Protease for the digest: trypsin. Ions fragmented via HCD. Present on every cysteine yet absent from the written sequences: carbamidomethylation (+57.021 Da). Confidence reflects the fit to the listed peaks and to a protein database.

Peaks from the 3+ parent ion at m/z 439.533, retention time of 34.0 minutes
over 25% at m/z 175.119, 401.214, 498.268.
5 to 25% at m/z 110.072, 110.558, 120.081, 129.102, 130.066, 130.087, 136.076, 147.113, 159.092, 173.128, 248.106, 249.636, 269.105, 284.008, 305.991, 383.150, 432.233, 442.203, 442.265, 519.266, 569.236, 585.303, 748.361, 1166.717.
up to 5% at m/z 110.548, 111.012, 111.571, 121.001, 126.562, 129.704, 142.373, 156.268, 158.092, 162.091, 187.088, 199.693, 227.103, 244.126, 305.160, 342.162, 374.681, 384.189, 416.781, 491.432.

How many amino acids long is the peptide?
10 amino acid residues.

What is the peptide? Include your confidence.
NMHWYSPPER (99%)

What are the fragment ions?
immonium H (110.072), immonium Y (136.076), y1-17 (158.092), immonium W (159.092), y1 (175.119), int. PE (227.103), y4(2+) (249.636), int. MH (269.105), y6(2+) (374.681), b3 (383.150), y3-17 (384.189), y3 (401.214), y4 (498.268), b4 (569.236), y5 (585.303), y6 (748.361)

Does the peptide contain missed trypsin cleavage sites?
The peptide contains none.

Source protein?
Claudin domain-containing protein 1 (CLDND1, Q9NY35), residues 87 to 96.

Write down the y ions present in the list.
y1, y3, y4, y5 and y6.